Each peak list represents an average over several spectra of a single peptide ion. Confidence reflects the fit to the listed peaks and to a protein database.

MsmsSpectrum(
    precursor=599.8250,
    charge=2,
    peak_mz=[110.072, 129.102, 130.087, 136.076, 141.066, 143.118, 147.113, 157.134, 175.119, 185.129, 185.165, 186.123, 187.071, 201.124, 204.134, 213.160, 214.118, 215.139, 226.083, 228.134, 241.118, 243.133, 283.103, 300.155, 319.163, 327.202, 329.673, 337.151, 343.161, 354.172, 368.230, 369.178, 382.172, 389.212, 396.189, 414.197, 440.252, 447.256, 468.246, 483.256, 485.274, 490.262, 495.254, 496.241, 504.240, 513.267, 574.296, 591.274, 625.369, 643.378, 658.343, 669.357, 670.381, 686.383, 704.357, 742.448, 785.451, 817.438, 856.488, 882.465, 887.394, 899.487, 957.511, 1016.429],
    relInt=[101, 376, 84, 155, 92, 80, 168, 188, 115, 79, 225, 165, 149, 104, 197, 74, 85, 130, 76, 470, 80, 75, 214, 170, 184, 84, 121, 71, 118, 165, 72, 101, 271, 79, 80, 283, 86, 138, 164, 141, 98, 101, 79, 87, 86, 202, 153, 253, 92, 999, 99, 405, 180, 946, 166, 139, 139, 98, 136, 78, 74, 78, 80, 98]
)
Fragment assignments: 129.102 is y1-H2O | 130.087 is y1-NH3 | 147.113 is y1 | 186.123 is y2-H2O | 187.071 is b2 | 204.134 is y2 | 300.155 is b3 | 319.163 is y3 | 327.202 is internal-LNV | 343.161 is internal-DLN | 368.230 is internal-PVK[Carbamyl] | 396.189 is b4-H2O | 414.197 is b4 | 483.256 is internal-PVK[Carbamyl]D | 485.274 is a5 | 490.262 is y4 | 495.254 is b5-H2O | 496.241 is b5-NH3 | 513.267 is b5 | 669.357 is y6-NH3 | 686.383 is y6 | 785.451 is y7 | 882.465 is y8-NH3 | 899.487 is y8
Candidates, best first:
1. ADLNVPVK[Carbamyl]DGK 99%
Elemental formula: C51H87N15O18; Cleavages seen: 8 of 10; Source protein: Phosphoglycerate kinase (pgk, P0A799); Residues: 20-30; Protein's organism: Escherichia coli

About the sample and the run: Biological source: Escherichia coli. Note that fragmentation was by HCD.